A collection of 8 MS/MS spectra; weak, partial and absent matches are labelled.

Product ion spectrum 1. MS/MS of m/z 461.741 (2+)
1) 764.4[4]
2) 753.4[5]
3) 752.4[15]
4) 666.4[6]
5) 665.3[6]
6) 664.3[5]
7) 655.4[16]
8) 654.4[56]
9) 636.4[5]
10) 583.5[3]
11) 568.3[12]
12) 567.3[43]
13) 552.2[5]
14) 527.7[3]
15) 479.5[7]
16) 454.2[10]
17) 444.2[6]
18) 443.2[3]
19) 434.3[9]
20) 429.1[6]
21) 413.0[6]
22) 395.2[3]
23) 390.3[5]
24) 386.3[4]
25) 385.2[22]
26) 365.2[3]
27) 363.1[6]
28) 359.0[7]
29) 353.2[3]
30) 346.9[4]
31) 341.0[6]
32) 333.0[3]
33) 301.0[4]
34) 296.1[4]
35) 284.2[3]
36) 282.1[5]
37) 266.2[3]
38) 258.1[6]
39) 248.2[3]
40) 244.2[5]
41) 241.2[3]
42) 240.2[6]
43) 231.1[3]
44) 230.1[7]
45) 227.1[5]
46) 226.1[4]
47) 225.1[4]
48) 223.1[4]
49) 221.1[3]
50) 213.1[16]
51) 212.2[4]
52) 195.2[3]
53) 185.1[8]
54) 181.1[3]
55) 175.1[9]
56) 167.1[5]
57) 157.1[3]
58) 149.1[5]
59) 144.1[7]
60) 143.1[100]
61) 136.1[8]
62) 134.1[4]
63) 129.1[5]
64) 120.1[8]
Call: AVSVT[Phospho]PIR - firm, 99%
Explained intensity: 54%
Backbone bonds with an ion: 4 of 7
Precursor neutral mass: 921.467 Da
Order taken from the database: A1-V2, V4-T5, P6-I7
Peaks accounted for:
1) 764.4[4] = ?
2) 753.4[5] = ?
3) 752.4[15] = y6+
4) 666.4[6] = ?
5) 665.3[6] = y5+
6) 664.3[5] = ?
7) 655.4[16] = y6-H3PO4+ isotope
8) 654.4[56] = y6-H3PO4+
9) 636.4[5] = ?
10) 583.5[3] = ?
11) 568.3[12] = y5-H3PO4+ isotope
12) 567.3[43] = y5-H3PO4+
13) 552.2[5] = ?
14) 527.7[3] = ?
15) 479.5[7] = ?
16) 454.2[10] = ?
17) 444.2[6] = ?
18) 443.2[3] = ?
19) 434.3[9] = ?
20) 429.1[6] = ?
21) 413.0[6] = ?
22) 395.2[3] = ?
23) 390.3[5] = ?
24) 386.3[4] = y3+ isotope
25) 385.2[22] = y3+
26) 365.2[3] = ?
27) 363.1[6] = ?
28) 359.0[7] = ?
29) 353.2[3] = ?
30) 346.9[4] = ?
31) 341.0[6] = ?
32) 333.0[3] = ?
33) 301.0[4] = ?
34) 296.1[4] = ?
35) 284.2[3] = ?
36) 282.1[5] = ?
37) 266.2[3] = ?
38) 258.1[6] = b3+
39) 248.2[3] = ?
40) 244.2[5] = ?
41) 241.2[3] = ?
42) 240.2[6] = b3-H2O+
43) 231.1[3] = ?
44) 230.1[7] = a3+
45) 227.1[5] = ?
46) 226.1[4] = ?
47) 225.1[4] = ?
48) 223.1[4] = ?
49) 221.1[3] = ?
50) 213.1[16] = ?
51) 212.2[4] = ?
52) 195.2[3] = ?
53) 185.1[8] = ?
54) 181.1[3] = ?
55) 175.1[9] = y1+
56) 167.1[5] = ?
57) 157.1[3] = ?
58) 149.1[5] = ?
59) 144.1[7] = ?
60) 143.1[100] = a2+
61) 136.1[8] = ?
62) 134.1[4] = ?
63) 129.1[5] = ?
64) 120.1[8] = ?

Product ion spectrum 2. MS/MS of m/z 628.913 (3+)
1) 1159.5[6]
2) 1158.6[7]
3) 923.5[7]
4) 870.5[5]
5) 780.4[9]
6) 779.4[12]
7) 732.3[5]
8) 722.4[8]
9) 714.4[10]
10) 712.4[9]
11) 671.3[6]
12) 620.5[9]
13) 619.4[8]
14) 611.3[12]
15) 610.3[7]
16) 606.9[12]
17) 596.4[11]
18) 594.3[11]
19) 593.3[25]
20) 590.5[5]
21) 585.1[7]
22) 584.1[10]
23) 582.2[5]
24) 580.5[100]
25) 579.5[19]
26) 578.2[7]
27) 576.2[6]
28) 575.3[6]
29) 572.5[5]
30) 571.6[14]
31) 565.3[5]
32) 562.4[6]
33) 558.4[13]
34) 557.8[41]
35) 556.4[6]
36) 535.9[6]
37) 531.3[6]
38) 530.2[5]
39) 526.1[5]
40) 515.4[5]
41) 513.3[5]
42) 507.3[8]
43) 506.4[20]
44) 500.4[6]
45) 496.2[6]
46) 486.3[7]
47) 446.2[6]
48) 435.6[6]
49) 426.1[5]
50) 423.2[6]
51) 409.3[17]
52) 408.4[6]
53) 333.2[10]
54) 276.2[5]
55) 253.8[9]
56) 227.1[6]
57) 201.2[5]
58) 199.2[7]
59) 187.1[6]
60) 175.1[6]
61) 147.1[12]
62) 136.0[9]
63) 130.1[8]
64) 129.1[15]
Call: unknown
Precursor neutral mass: 1883.717 Da

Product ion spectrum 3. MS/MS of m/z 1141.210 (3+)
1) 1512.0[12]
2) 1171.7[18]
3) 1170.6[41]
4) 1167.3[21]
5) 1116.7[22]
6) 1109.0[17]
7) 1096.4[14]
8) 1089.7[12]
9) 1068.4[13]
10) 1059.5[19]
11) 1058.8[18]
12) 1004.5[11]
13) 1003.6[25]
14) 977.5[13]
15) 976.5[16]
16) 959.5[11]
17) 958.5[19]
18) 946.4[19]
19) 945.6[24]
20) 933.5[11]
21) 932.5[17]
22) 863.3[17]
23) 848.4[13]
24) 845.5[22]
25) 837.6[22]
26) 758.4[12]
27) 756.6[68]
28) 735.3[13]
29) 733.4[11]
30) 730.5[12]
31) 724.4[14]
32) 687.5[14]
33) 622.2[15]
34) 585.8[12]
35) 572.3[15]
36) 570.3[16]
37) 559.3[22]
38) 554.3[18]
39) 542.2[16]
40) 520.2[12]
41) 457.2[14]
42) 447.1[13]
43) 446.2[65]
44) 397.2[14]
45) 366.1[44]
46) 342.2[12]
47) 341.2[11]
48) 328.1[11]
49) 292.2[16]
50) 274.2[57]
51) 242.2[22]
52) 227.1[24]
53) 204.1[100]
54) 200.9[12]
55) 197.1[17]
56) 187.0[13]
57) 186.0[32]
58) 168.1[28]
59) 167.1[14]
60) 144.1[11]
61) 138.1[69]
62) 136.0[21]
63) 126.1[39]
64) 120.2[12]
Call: LQYDVEDIITPEPETS[Phospho]PPFPDLSAQLPSSR - fair, 80%; alternatively LQYDVEDIITPEPET[Phospho]SPPFPDLSAQLPSSR - speculative, 15%
Precursor neutral mass: 3420.608 Da
Peaks accounted for under the best match:
1) 1512.0[12] = ?
2) 1171.7[18] = y11+ isotope
3) 1170.6[41] = y11+
4) 1167.3[21] = y21++
5) 1116.7[22] = y20++
6) 1109.0[17] = precursor-H3PO4+++
7) 1096.4[14] = ?
8) 1089.7[12] = b9+
9) 1068.4[13] = y19++
10) 1059.5[19] = ?
11) 1058.8[18] = ?
12) 1004.5[11] = ?
13) 1003.6[25] = y18++
14) 977.5[13] = ?
15) 976.5[16] = b8+
16) 959.5[11] = y9+ isotope
17) 958.5[19] = y9+
18) 946.4[19] = ?
19) 945.6[24] = ?
20) 933.5[11] = ?
21) 932.5[17] = ?
22) 863.3[17] = b7+
23) 848.4[13] = ?
24) 845.5[22] = y8+
25) 837.6[22] = ?
26) 758.4[12] = y7+
27) 756.6[68] = y14++
28) 735.3[13] = ?
29) 733.4[11] = ?
30) 730.5[12] = ?
31) 724.4[14] = ?
32) 687.5[14] = y6+
33) 622.2[15] = ?
34) 585.8[12] = y11++
35) 572.3[15] = ?
36) 570.3[16] = ?
37) 559.3[22] = y5+
38) 554.3[18] = ?
39) 542.2[16] = ?
40) 520.2[12] = b4+
41) 457.2[14] = ?
42) 447.1[13] = y4+ isotope
43) 446.2[65] = y4+
44) 397.2[14] = ?
45) 366.1[44] = ?
46) 342.2[12] = ?
47) 341.2[11] = ?
48) 328.1[11] = ?
49) 292.2[16] = ?
50) 274.2[57] = ?
51) 242.2[22] = b2+
52) 227.1[24] = ?
53) 204.1[100] = ?
54) 200.9[12] = ?
55) 197.1[17] = ?
56) 187.0[13] = ?
57) 186.0[32] = ?
58) 168.1[28] = ?
59) 167.1[14] = ?
60) 144.1[11] = ?
61) 138.1[69] = ?
62) 136.0[21] = imm Y
63) 126.1[39] = ?
64) 120.2[12] = imm F

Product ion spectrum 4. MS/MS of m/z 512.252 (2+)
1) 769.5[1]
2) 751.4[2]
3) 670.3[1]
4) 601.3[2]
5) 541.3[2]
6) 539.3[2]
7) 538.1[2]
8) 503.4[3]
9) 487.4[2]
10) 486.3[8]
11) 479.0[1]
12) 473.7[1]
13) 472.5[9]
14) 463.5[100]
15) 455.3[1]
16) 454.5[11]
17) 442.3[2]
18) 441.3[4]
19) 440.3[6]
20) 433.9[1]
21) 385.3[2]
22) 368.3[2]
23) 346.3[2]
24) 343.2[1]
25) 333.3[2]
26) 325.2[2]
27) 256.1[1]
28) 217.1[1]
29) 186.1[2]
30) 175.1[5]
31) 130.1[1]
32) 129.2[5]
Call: no peptide assigned
Precursor neutral mass: 1022.489 Da

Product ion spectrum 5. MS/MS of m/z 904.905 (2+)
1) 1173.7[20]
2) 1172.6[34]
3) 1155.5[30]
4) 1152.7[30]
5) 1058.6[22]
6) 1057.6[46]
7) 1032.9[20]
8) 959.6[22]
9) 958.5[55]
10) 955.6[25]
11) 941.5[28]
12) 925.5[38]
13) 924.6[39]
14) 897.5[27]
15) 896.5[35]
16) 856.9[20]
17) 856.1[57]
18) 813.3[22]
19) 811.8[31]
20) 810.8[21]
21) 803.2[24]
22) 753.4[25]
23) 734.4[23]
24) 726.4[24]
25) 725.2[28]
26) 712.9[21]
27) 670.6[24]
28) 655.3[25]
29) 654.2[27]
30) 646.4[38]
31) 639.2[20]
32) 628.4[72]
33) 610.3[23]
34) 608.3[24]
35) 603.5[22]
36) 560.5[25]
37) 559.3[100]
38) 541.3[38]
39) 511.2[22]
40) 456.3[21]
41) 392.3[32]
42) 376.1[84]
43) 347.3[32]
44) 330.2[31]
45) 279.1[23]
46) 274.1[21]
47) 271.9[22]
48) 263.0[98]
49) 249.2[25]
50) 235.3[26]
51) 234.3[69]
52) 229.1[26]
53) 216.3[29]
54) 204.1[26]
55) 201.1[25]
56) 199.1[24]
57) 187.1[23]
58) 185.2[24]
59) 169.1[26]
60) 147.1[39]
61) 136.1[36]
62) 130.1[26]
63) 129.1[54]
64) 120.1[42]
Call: FDLYDVDSKS[Phospho]PDLSK - fair, 75%; alternatively FDLYDVDS[Phospho]KSPDLSK - speculative, 20%
Precursor neutral mass: 1807.795 Da
Peaks accounted for under the best match:
1) 1173.7[20] = y11-H3PO4+ isotope
2) 1172.6[34] = y11-H3PO4+
3) 1155.5[30] = y10+
4) 1152.7[30] = ?
5) 1058.6[22] = y10-H3PO4+ isotope
6) 1057.6[46] = y10-H3PO4+
7) 1032.9[20] = ?
8) 959.6[22] = y9-H3PO4+ isotope
9) 958.5[55] = y9-H3PO4+
10) 955.6[25] = ?
11) 941.5[28] = y8+
12) 925.5[38] = ?
13) 924.6[39] = ?
14) 897.5[27] = ?
15) 896.5[35] = ?
16) 856.9[20] = ?
17) 856.1[57] = precursor-H3PO4++
18) 813.3[22] = ?
19) 811.8[31] = ?
20) 810.8[21] = ?
21) 803.2[24] = ?
22) 753.4[25] = b6+
23) 734.4[23] = ?
24) 726.4[24] = ?
25) 725.2[28] = ?
26) 712.9[21] = ?
27) 670.6[24] = ?
28) 655.3[25] = ?
29) 654.2[27] = b5+
30) 646.4[38] = ?
31) 639.2[20] = ?
32) 628.4[72] = y6-H3PO4+
33) 610.3[23] = ?
34) 608.3[24] = ?
35) 603.5[22] = ?
36) 560.5[25] = y5+ isotope
37) 559.3[100] = y5+
38) 541.3[38] = ?
39) 511.2[22] = a4+
40) 456.3[21] = ?
41) 392.3[32] = ?
42) 376.1[84] = b3+
43) 347.3[32] = y3+
44) 330.2[31] = y3-NH3+
45) 279.1[23] = ?
46) 274.1[21] = ?
47) 271.9[22] = ?
48) 263.0[98] = b2+
49) 249.2[25] = ?
50) 235.3[26] = ?
51) 234.3[69] = y2+
52) 229.1[26] = ?
53) 216.3[29] = ?
54) 204.1[26] = ?
55) 201.1[25] = ?
56) 199.1[24] = ?
57) 187.1[23] = ?
58) 185.2[24] = ?
59) 169.1[26] = ?
60) 147.1[39] = y1+
61) 136.1[36] = imm Y
62) 130.1[26] = ?
63) 129.1[54] = y1-H2O+
64) 120.1[42] = ?

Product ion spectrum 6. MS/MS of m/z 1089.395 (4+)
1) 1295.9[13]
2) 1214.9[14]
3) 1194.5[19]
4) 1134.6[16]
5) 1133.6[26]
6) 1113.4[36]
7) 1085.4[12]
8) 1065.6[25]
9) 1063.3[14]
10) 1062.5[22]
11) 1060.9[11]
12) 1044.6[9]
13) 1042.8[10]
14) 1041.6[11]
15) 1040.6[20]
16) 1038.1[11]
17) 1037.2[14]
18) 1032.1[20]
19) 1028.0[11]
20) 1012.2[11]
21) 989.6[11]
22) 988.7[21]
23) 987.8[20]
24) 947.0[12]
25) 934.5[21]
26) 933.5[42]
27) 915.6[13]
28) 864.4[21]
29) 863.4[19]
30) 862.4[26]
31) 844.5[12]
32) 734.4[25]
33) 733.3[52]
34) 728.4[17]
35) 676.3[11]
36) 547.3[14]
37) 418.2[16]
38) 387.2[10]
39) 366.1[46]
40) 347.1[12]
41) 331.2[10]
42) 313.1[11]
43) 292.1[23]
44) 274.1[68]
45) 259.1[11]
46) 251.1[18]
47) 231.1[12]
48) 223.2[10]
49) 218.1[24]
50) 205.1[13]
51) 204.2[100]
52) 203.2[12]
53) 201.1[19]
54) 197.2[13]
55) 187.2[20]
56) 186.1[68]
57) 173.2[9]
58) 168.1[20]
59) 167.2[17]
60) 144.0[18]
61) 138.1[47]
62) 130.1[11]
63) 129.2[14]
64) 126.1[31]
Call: no peptide assigned
Precursor neutral mass: 4353.551 Da

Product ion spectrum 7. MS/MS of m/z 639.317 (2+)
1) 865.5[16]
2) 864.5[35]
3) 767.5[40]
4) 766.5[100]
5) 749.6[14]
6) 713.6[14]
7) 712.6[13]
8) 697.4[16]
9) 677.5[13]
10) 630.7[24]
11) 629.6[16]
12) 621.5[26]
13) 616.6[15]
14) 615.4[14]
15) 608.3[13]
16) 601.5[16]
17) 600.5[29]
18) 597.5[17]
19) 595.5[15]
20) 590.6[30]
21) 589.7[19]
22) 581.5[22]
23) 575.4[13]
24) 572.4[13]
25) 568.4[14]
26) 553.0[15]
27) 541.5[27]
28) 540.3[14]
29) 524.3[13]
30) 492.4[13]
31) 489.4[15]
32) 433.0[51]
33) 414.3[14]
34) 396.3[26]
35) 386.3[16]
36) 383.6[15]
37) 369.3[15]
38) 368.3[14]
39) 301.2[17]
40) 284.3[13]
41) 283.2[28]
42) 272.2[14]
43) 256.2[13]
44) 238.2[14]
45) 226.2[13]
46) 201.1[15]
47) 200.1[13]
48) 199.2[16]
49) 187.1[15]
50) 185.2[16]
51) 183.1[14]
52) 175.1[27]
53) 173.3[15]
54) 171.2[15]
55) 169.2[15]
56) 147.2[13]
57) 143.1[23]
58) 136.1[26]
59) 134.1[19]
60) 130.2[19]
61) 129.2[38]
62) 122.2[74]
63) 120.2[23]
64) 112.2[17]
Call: AAGTLPS[Phospho]PQSLR - good, 95%; alternatively AAGTLPSPQS[Phospho]LR - speculative, 5%
Explained intensity: 35%
Backbone bonds with an ion: 6 of 11
Precursor neutral mass: 1276.619 Da
Order taken from the database: P6-S7, P8-L11
Peaks accounted for under the best match:
1) 865.5[16] = y7+ isotope
2) 864.5[35] = y7+
3) 767.5[40] = ?
4) 766.5[100] = y7-H3PO4+
5) 749.6[14] = ?
6) 713.6[14] = ?
7) 712.6[13] = ?
8) 697.4[16] = ?
9) 677.5[13] = b8-H3PO4+
10) 630.7[24] = ?
11) 629.6[16] = ?
12) 621.5[26] = ?
13) 616.6[15] = ?
14) 615.4[14] = ?
15) 608.3[13] = ?
16) 601.5[16] = ?
17) 600.5[29] = y5+
18) 597.5[17] = ?
19) 595.5[15] = ?
20) 590.6[30] = precursor-H3PO4++
21) 589.7[19] = ?
22) 581.5[22] = ?
23) 575.4[13] = ?
24) 572.4[13] = ?
25) 568.4[14] = y10++
26) 553.0[15] = ?
27) 541.5[27] = ?
28) 540.3[14] = ?
29) 524.3[13] = ?
30) 492.4[13] = ?
31) 489.4[15] = y8++
32) 433.0[51] = y7++
33) 414.3[14] = b5+
34) 396.3[26] = b5-H2O+
35) 386.3[16] = a5+
36) 383.6[15] = ?
37) 369.3[15] = ?
38) 368.3[14] = ?
39) 301.2[17] = b4+
40) 284.3[13] = ?
41) 283.2[28] = b4-H2O+
42) 272.2[14] = ?
43) 256.2[13] = ?
44) 238.2[14] = ?
45) 226.2[13] = ?
46) 201.1[15] = ?
47) 200.1[13] = b3+
48) 199.2[16] = ?
49) 187.1[15] = ?
50) 185.2[16] = ?
51) 183.1[14] = ?
52) 175.1[27] = y1+
53) 173.3[15] = ?
54) 171.2[15] = ?
55) 169.2[15] = ?
56) 147.2[13] = ?
57) 143.1[23] = b2+
58) 136.1[26] = ?
59) 134.1[19] = ?
60) 130.2[19] = ?
61) 129.2[38] = ?
62) 122.2[74] = ?
63) 120.2[23] = ?
64) 112.2[17] = ?

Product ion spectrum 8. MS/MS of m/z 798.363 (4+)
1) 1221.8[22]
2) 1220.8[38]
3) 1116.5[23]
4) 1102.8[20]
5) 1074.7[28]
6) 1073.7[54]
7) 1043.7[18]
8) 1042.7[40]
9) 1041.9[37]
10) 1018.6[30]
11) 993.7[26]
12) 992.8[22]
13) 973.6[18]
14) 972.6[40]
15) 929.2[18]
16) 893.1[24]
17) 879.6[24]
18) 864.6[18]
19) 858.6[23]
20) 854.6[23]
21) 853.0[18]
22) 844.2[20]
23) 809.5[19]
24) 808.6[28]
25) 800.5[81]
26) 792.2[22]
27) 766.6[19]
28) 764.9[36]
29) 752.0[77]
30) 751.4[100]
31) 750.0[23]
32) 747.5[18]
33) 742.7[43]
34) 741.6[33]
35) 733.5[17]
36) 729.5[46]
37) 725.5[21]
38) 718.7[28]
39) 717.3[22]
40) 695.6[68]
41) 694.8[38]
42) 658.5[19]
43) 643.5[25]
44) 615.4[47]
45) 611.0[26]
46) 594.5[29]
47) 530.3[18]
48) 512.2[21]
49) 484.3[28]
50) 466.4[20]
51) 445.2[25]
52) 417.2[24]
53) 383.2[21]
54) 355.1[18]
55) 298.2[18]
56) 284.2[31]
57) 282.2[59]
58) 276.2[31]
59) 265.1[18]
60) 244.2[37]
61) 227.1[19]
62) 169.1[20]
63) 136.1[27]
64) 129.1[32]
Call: unidentified
Precursor neutral mass: 3189.423 Da

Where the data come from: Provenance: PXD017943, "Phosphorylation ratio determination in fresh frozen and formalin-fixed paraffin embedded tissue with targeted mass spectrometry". Source species: Homo sapiens. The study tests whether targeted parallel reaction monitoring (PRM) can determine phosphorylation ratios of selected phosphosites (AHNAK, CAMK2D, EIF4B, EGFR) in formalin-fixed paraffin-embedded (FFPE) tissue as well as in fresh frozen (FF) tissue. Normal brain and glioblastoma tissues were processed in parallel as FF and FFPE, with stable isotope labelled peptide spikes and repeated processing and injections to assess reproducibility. The mass spectrometer was Orbitrap Fusion Lumos. The fragment scans are low resolution (about ±0.5 m/z).